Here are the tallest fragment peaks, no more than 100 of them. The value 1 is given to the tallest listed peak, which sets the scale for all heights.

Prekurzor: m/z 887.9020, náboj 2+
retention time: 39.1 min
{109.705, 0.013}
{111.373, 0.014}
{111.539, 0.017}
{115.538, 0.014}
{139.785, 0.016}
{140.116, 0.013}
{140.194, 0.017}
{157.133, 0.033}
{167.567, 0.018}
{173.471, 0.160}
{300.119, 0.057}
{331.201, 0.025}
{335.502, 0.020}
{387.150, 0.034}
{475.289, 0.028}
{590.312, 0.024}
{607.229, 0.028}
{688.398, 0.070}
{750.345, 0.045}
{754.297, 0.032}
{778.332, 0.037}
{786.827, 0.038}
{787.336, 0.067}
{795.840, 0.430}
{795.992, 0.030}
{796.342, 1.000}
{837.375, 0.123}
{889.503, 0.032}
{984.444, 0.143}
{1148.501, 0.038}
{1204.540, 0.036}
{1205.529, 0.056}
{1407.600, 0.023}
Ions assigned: 475.29 y5+, 590.31 y6+ +D, 750.35 y7+ +C[+57.0215], 837.38 y8+ +S, 984.44 y9+ +F, 1204.54 y11+ +GY, 795.84 y15++, 786.83 y15-H2O++, 787.34 y15-NH3++, 157.13 a2+, 300.12 int. PSD, 387.15 int. PSDS
Peptide: AIPSDSGYFSC[+57.0215]DASGLK 90%
Elemental formula: C76H115N19O28S | Share of listed intensity explained: 39% | Neutral mass: 1773.789 Da | Peptide ends: one end was not made by the enzyme | Order not shown by the fragments: A1-I2, P3-S6, G7-Y8, A13-K17

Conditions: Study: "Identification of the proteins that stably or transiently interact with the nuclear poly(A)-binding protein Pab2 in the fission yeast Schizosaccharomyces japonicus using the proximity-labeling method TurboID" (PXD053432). The sample analysed here came from Schizosaccharomyces japonicus. Digested with trypsin. Instrument = Orbitrap Fusion; fragmentation = HCD.